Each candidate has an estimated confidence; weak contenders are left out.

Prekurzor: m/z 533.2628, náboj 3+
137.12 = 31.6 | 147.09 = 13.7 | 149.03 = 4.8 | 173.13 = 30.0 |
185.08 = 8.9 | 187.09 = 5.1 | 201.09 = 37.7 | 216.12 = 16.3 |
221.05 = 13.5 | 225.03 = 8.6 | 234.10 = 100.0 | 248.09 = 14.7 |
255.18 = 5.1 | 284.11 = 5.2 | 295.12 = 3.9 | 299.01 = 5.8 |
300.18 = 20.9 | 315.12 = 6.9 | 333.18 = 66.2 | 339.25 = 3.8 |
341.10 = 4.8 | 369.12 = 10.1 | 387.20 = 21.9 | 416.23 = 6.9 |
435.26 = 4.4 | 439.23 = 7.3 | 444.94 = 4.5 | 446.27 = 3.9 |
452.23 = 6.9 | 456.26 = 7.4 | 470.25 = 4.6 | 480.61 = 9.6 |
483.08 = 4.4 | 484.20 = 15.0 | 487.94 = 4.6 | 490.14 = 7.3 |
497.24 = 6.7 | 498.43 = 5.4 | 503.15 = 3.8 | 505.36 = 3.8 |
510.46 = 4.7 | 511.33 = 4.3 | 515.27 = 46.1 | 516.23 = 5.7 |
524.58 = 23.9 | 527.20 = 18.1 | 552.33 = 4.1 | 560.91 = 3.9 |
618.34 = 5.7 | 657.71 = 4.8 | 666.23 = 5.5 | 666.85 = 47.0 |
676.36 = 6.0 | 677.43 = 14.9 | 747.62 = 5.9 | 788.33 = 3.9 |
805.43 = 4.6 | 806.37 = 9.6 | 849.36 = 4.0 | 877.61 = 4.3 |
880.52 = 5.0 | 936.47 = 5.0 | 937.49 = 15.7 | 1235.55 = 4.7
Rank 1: EK[+8.0142]PDQDAEGK[+8.0142]AEEK[+8.0142] (0.99)
Theoretical neutral mass: 1596.7693 Da; Mass error: -1.7 ppm; Intensity explained: 24%; Backbone bonds with an ion: 8 of 13; From protein: Brain acid soluble protein 1 (BASP1, P80723); Protein positions: 56-69; Measured neutral mass: 1596.767 Da
Peak labels: 137.12 = y1-H2O, 248.09 = b2-H2O, 284.11 = y2, 339.25 = y6++, 480.61 = b9-H2O++, 484.20 = y4, 527.20 = prec-H2O+++, 560.91 = y10++, 618.34 = y11++, 666.85 = y12++, 677.43 = y6, 788.33 = y7-H2O, 806.37 = y7, 877.61 = y8, 1235.55 = y11

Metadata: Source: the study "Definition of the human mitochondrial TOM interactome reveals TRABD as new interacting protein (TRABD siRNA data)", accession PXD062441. Species sampled: Homo sapiens. The study maps the human mitochondrial TOM complex interactome and identifies TRABD as a new interactor. In this dataset, HEK293 cells were treated with TRABD siRNA or non-targeting siRNA, SILAC labelled, and lysates were mixed to measure the effect of TRABD knockdown on the cellular proteome, in four biological replicates with a label switch. Recorded for this sample: strain: HEK293 Flp-In T-REx; material: whole cell lysate; medium: SILAC DMEM high glucose with 10% dialyzed FBS; time: 72 h after siRNA transfection; silac mix: TRABD siRNA versus non-targeting siRNA. Proteins were cut into peptides with trypsin. Measured on Orbitrap Ascend (HCD). The fragment scans are low resolution (about ±0.5 m/z).